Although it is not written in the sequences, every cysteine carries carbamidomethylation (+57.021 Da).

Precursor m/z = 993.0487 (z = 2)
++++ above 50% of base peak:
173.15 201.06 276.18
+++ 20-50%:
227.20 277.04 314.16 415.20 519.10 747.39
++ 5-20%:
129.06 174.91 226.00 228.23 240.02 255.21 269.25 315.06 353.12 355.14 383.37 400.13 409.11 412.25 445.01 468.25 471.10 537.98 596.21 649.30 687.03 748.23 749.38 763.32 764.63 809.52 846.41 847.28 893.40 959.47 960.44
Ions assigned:
mz,ion
276.18,y2 +TR
519.10,y4 +KD
747.39,y6 +VE
846.41,y7 +V
959.47,y8 +L
201.06,b2 +SI
314.16,b3 +L
596.21,b6-H2O
173.15,a2
400.13,a4
748.23,y6 isotope
960.44,y8 isotope
Ranking:
1) SILNADVAELLVVEKDTR - 90%
Modifications: none | Theoretical neutral mass: 1984.0841 Da | Backbone bonds with an ion: 7 of 17 | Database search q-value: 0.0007

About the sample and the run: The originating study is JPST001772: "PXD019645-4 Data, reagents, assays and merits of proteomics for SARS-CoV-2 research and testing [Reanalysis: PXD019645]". The digestion used trypsin. Spectra from Orbitrap Fusion Lumos. MS2 resolution: low (0.5 m/z tolerance).